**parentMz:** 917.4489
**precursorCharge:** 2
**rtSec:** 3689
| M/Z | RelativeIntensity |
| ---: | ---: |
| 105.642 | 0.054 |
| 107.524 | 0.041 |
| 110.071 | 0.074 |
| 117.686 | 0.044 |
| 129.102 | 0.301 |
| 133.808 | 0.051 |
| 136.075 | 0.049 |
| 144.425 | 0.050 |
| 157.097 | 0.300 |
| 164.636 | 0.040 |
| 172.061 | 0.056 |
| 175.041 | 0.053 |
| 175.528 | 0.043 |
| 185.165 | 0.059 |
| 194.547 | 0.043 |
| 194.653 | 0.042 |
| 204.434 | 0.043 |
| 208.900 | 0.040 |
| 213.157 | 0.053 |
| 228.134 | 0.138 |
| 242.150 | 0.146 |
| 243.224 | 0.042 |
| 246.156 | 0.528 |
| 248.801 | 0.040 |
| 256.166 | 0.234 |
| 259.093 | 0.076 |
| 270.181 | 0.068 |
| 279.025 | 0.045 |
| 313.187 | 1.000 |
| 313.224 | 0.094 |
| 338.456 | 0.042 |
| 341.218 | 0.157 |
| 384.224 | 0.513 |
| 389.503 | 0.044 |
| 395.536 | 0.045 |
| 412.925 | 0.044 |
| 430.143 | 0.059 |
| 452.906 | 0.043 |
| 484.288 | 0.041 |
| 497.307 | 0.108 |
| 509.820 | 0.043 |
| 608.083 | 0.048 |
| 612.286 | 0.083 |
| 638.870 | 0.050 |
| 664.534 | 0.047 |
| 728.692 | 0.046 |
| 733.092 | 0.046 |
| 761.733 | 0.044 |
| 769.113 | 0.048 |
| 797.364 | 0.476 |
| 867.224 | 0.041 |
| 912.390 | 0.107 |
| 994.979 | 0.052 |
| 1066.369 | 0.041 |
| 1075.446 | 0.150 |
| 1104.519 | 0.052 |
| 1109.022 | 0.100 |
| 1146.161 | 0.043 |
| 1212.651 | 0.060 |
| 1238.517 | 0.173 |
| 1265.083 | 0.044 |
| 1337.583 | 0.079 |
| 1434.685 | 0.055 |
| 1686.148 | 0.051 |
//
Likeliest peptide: (carb)-LVGAIVYYDGQHNDAR (0.99)
Mods: carbamylation on the N-terminus
Chemical formula: C80H120N24O26
Share of listed intensity explained: 67%
From protein: Glycerol-3-phosphate dehydrogenase, mitochondrial (GPD2, P43304)
Neutral mass: 1832.883 Da
Annotation:
246.156	y2 +AR
612.286	y5 +HND
797.364	y7 +GQ
912.390	y8 +D
1075.446	y9 +Y
1238.517	y10 +Y
1337.583	y11 +V
157.097	b1 +(carb)-L
256.166	b2 +V
313.187	b3 +G
384.224	b4 +A
497.307	b5 +I
129.102	a1
228.134	internal VGA
242.150	internal GAI
341.218	internal VGAI
110.071	imm H
136.075	imm Y

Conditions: Derived from Homo sapiens. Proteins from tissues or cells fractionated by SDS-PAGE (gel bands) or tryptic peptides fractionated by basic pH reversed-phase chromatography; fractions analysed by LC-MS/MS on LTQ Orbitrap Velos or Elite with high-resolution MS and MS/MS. Recorded for this sample: clinical group: histologically normal; time: adult; material: platelets; extract: basic reversed-phase peptide fractionation; method: basic reversed-phase fractionation, LTQ Orbitrap Velos; fraction: 21. Proteolytic enzyme: trypsin. Fragmentation: HCD.